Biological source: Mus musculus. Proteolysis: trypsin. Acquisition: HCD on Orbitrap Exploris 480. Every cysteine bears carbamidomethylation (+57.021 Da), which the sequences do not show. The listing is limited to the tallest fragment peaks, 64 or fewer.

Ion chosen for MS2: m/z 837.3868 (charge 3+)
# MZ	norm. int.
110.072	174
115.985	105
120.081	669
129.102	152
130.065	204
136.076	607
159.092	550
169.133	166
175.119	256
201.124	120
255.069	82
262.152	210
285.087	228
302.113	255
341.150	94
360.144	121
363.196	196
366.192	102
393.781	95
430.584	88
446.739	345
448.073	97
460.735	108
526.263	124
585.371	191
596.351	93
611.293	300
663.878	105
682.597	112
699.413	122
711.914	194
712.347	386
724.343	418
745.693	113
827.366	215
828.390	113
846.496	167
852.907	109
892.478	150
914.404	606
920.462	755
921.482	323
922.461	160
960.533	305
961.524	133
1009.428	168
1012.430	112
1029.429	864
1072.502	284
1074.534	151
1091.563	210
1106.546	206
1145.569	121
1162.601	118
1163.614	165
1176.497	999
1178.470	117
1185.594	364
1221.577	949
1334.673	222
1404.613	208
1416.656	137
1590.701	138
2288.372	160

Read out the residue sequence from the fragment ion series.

The uncharged mass of the precursor at m/z 837.3868 (3+) is 2509.139 Da.

y series from the C-terminal end, starting value H2O + H+ (19.018):
y1 175.119: +156.101 = R
y2 262.152: +87.033 = S
y3 363.196: +101.044 = T
y4 526.263: +163.067 = Y
y5 712.347: +186.084 = W
y6 827.366: +115.019 = D
y7 914.404: +87.038 = S
y8 1029.429: +115.025 = D
y9 1176.497: +147.068 = F
y11 1404.613: +228.116 = a gap (could be D + L/I, or E + V, in either order)
y12 1590.701: +186.088 = W
From the last y ion to the intact peptide (MH+): 919.44 = an unassigned stretch

Take a proton (1.007) as the start and read the b series from the N-terminus:
b(n) 724.343: +723.336 = an unassigned stretch
b(n) 920.462: +196.119 = a gap (could be P + V, in either order)
b(n) 1106.546: +186.084 = W
b(n) 1221.577: +115.031 = D
b(n) 1334.673: +113.096 = L/I

Sequence with mass gaps: (723.336 Da)(196.119 Da)WDLFDSDWYTSR. Each L may be isoleucine.

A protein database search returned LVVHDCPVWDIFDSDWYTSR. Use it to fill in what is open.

Gap 723.336 -> LVVHDC(cam) (723.337)
Gap 196.119 -> PV (196.121)
Calculated mass 2509.137 Da; observed 2509.139 Da.

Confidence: firm, 99%
Fragment annotation: [(110.072, "imm. H"), (120.081, "imm. F"), (136.076, "imm. Y"), (159.092, "imm. W"), (175.119, "y1"), (262.152, "y2"), (302.113, "internal-WD"), (363.196, "y3"), (460.735, "b8^2"), (526.263, "y4"), (611.293, "b10^2"), (712.347, "y5"), (724.343, "b6"), (827.366, "y6"), (892.478, "a8"), (914.404, "y7"), (920.462, "b8"), (1029.429, "y8"), (1106.546, "b9"), (1176.497, "y9"), (1221.577, "b10"), (1334.673, "b11"), (1404.613, "y11"), (1590.701, "y12")]